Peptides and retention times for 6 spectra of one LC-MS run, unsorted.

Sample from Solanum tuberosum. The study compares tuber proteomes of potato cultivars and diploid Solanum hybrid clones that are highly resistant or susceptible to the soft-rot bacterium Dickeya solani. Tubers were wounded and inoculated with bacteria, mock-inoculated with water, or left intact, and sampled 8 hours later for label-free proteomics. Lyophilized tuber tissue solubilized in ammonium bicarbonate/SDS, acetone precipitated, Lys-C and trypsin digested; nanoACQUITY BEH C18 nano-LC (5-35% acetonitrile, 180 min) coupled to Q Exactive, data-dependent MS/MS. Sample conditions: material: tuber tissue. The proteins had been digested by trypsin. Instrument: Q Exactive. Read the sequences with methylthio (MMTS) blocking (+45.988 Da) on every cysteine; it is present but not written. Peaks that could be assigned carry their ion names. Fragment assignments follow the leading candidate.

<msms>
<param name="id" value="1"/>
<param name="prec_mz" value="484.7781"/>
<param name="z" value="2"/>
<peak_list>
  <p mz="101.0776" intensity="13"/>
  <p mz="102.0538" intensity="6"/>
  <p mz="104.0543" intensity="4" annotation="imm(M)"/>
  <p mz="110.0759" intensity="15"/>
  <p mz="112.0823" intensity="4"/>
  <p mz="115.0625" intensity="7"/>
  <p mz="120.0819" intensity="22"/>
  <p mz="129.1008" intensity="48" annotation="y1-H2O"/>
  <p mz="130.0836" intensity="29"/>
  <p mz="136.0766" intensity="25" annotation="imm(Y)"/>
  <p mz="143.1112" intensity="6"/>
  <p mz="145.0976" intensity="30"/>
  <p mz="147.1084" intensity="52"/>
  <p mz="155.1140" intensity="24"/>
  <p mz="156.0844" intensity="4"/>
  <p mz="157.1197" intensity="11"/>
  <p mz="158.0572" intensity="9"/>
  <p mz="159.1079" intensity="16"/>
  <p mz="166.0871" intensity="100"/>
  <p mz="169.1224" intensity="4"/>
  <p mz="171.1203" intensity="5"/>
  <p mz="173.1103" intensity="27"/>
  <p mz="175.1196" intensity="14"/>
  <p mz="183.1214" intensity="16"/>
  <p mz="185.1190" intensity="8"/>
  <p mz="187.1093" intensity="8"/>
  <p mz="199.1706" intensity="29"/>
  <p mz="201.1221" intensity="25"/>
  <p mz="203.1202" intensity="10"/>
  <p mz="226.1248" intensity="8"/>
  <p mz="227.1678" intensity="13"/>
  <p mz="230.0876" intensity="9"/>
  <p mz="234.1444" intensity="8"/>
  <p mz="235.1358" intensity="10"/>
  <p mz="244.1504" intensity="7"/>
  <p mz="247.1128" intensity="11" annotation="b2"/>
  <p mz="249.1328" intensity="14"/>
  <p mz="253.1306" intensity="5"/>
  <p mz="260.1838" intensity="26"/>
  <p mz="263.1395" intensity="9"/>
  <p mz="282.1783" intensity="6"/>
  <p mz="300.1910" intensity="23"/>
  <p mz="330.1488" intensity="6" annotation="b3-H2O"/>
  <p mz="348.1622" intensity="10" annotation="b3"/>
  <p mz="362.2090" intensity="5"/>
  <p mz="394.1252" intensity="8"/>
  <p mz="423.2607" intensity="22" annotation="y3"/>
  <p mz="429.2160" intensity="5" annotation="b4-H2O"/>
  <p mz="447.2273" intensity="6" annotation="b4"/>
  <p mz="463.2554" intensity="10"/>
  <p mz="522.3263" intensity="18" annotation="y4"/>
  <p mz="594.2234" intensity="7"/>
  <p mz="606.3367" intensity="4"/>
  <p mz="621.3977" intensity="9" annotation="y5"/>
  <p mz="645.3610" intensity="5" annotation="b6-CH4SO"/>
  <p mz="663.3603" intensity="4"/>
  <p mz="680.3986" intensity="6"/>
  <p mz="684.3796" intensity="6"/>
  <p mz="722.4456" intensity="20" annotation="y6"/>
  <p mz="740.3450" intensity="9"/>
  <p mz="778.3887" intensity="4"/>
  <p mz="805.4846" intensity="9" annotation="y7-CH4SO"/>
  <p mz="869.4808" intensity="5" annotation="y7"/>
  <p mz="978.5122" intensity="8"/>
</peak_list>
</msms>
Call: VM(+15.99)TVVYIK
Est. probability: 99%
tR = 49.5 min

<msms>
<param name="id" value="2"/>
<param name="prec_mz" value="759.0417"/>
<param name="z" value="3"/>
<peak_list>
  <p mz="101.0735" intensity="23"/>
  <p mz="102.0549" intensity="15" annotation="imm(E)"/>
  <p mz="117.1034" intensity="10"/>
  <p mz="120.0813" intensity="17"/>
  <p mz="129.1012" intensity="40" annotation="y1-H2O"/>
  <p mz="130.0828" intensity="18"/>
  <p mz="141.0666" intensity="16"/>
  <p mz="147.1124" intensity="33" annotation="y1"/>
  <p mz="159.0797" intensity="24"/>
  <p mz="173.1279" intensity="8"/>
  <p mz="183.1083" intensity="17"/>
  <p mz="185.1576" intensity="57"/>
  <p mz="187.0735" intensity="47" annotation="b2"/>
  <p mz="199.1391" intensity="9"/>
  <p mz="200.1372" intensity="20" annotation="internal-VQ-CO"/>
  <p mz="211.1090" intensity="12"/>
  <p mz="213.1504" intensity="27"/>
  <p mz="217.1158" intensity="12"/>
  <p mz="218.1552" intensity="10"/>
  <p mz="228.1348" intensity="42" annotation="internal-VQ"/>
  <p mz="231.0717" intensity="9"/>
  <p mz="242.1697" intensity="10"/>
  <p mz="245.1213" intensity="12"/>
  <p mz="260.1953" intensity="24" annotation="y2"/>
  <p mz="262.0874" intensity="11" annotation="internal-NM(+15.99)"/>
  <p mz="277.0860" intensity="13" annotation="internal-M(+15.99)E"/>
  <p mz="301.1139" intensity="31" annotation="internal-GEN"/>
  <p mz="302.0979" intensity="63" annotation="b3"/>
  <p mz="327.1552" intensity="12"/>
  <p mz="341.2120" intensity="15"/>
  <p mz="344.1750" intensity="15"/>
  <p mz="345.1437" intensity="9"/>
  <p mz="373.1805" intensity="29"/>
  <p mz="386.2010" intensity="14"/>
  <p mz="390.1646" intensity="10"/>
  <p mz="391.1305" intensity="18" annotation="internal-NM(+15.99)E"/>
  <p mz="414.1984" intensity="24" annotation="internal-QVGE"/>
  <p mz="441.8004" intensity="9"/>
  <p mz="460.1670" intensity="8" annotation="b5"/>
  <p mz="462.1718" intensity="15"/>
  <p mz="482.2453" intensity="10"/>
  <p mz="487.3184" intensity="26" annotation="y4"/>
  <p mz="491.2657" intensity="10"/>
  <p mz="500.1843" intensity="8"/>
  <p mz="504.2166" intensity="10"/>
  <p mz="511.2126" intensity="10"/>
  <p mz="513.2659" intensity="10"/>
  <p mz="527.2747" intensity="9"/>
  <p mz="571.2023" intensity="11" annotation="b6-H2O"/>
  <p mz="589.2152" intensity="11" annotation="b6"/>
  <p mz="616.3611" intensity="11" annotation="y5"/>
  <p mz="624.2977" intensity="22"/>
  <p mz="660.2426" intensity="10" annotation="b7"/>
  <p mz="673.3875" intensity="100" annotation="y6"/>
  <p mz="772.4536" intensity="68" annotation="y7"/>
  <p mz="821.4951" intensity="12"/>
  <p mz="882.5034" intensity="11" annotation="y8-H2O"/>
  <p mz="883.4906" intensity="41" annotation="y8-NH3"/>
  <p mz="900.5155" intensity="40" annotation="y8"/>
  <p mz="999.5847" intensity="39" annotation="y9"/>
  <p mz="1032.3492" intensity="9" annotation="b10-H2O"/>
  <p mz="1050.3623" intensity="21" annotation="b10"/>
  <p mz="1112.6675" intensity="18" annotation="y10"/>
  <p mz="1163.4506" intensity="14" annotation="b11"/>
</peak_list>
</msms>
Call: ADDASEANM(+15.99)ELLVQVGENLLK
Est. probability: 99%
tR = 128.7 min

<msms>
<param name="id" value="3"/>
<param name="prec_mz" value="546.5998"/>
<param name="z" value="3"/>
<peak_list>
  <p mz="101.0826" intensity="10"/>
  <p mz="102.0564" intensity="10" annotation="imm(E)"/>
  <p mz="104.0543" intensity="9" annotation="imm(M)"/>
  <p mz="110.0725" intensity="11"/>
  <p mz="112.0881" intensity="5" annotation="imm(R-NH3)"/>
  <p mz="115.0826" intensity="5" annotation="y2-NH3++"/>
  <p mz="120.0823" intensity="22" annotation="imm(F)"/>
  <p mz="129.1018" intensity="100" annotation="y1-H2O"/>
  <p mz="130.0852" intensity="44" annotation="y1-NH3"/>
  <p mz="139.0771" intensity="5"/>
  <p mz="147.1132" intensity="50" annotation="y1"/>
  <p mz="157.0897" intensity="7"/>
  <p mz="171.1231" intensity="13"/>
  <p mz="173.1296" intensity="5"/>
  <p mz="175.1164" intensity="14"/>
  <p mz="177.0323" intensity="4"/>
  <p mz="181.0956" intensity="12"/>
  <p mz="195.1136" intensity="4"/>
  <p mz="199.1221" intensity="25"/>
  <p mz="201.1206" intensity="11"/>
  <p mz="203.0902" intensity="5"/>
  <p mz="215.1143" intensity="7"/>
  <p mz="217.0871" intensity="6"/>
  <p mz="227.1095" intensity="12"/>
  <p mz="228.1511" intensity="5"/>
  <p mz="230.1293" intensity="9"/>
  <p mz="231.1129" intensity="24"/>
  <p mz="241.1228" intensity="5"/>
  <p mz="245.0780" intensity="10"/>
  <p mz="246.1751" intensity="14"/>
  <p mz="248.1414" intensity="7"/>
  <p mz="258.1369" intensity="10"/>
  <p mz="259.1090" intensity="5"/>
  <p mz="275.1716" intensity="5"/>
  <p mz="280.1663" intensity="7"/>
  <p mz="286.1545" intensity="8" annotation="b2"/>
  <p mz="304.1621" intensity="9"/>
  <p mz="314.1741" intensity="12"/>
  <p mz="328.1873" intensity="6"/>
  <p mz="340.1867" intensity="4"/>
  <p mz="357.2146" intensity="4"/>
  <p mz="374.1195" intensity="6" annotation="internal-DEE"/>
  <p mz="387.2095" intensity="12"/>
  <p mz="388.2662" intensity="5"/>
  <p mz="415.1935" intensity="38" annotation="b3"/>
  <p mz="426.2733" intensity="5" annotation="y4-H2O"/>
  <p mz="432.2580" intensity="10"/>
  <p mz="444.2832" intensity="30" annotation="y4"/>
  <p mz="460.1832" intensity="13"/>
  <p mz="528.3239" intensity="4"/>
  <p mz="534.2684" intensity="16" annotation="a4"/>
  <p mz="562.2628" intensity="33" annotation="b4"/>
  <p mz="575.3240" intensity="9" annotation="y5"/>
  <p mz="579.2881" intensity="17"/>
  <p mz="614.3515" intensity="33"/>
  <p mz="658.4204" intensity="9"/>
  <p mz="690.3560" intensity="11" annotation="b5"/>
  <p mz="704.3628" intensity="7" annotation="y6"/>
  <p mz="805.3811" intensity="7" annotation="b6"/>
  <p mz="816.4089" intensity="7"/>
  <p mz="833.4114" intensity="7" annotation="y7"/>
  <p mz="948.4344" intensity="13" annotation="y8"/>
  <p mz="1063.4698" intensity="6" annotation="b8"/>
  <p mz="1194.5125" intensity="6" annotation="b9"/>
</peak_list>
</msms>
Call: REEFKDEEMPTVK
Est. probability: 99%
tR = 40.4 min

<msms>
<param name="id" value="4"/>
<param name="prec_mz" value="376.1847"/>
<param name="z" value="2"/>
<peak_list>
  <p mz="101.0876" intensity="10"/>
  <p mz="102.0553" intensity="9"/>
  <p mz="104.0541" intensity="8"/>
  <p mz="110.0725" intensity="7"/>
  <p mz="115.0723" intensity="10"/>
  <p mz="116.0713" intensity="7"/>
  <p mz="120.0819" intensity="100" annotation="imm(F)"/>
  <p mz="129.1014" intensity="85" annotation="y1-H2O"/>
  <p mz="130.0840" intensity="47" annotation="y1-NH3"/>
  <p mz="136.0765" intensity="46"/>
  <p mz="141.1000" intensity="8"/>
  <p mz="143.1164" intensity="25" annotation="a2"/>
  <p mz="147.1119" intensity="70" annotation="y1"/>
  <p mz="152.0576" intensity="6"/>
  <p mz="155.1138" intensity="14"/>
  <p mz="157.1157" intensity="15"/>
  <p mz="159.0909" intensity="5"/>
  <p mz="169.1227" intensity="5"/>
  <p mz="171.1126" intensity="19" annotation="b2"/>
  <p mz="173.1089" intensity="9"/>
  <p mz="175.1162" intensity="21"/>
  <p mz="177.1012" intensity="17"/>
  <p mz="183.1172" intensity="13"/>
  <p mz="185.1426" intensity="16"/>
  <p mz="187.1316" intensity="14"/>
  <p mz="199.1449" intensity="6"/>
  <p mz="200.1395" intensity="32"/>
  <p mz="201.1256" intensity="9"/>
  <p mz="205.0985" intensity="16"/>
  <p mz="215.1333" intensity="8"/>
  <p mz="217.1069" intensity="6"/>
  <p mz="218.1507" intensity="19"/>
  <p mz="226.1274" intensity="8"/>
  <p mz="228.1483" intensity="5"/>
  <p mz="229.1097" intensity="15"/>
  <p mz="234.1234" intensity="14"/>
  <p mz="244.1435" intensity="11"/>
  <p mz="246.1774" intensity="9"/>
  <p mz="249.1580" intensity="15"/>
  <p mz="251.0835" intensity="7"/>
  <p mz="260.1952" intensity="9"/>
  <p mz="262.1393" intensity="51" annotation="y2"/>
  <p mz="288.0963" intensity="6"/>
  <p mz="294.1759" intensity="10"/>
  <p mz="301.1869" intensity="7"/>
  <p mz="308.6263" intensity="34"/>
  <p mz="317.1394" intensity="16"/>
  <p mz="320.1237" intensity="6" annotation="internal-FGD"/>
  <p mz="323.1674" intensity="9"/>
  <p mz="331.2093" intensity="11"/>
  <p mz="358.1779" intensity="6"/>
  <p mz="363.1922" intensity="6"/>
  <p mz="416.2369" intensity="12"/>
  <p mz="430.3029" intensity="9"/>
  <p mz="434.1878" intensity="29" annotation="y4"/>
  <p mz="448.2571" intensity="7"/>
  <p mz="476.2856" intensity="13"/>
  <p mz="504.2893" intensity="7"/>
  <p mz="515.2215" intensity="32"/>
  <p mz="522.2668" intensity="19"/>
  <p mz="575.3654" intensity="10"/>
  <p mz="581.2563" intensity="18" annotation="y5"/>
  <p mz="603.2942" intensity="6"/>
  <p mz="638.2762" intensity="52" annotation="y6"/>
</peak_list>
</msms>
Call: LGFGDDK
Est. probability: 95%
tR = 35.0 min

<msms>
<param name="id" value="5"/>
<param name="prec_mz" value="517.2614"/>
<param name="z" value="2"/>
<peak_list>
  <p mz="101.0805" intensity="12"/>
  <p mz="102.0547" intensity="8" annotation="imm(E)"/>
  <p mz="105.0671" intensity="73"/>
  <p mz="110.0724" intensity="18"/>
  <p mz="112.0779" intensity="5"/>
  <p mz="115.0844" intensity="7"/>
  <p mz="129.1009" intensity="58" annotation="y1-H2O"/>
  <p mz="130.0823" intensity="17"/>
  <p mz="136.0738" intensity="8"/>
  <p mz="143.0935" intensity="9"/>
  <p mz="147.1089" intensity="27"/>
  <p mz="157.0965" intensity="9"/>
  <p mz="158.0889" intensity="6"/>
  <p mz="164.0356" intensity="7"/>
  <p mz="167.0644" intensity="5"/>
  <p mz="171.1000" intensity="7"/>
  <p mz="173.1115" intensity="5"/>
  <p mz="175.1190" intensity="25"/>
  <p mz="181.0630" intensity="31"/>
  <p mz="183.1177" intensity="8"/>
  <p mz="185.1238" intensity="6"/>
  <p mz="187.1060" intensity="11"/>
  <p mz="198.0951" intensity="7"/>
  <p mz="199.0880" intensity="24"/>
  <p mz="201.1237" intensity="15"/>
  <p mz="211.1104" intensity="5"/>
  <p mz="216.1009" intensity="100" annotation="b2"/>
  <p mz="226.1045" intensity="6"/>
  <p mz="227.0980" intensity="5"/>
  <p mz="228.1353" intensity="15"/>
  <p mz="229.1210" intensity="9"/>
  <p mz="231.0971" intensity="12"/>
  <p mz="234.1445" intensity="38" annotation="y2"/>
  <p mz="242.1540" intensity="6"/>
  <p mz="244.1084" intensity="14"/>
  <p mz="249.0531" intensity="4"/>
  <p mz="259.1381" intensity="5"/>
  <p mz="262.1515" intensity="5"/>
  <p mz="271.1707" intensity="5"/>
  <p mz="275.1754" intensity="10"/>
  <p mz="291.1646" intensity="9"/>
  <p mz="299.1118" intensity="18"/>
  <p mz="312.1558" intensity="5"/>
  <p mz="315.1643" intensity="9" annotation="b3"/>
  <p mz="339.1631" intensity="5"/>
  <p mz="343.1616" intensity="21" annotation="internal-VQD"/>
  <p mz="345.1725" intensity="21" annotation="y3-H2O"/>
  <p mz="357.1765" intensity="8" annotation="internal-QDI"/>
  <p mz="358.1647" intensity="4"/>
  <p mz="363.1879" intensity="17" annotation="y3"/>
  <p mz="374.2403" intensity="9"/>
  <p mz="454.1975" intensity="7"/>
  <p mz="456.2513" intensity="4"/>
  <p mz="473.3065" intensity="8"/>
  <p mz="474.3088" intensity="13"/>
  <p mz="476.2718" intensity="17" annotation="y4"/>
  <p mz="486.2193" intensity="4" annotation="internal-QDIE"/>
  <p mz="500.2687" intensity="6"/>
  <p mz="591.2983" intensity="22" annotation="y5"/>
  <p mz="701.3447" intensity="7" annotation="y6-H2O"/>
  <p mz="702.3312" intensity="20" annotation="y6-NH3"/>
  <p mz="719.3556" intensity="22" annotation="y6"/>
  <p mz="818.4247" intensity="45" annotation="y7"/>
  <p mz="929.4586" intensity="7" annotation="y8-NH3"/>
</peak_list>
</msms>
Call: SQVQDIESK
Est. probability: 99%
tR = 25.3 min

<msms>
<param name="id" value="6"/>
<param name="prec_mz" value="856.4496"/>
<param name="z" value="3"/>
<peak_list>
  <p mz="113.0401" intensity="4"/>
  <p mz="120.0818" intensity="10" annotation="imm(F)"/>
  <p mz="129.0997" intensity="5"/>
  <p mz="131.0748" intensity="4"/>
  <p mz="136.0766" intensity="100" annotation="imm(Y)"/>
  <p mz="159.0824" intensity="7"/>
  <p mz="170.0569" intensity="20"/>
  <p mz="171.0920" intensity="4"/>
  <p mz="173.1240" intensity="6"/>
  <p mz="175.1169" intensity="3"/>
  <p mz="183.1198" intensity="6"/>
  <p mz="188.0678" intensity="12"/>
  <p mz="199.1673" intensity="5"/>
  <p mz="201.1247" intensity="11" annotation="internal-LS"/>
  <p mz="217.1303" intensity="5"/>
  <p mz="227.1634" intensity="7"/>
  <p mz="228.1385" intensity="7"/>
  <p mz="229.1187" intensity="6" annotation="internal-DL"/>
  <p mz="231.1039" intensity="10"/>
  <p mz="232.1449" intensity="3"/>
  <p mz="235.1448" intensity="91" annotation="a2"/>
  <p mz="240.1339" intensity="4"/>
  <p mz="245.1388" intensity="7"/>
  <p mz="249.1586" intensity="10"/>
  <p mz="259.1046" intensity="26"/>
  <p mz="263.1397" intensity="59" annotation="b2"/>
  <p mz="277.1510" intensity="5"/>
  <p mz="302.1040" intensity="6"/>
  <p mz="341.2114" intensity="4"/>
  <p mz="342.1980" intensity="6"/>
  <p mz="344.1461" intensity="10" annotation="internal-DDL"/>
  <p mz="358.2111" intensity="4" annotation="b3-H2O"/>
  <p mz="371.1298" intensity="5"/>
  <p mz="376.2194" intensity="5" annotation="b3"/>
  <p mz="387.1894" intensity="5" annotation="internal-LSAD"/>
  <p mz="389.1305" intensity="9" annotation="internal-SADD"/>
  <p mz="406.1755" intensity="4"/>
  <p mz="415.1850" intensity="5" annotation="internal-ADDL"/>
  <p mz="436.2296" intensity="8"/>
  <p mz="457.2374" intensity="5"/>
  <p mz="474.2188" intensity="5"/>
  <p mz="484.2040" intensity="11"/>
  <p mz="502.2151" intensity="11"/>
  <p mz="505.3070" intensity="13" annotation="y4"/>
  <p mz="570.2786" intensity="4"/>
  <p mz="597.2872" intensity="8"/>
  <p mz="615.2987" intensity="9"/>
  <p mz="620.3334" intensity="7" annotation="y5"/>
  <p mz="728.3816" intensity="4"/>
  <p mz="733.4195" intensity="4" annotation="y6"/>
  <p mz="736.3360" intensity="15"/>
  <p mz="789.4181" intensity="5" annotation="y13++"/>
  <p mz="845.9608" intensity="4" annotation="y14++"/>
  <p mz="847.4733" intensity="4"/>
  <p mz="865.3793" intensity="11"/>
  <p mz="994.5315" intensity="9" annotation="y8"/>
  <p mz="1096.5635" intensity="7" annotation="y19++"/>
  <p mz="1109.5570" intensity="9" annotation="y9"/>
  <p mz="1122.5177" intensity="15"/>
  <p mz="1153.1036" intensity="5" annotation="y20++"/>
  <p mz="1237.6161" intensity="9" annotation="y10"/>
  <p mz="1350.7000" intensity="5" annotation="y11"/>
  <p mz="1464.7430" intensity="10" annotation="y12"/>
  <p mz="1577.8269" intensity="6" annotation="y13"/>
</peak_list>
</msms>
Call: VYLSADDLLLNLQDFNLDTTRK
Est. probability: 99%
tR = 136.2 min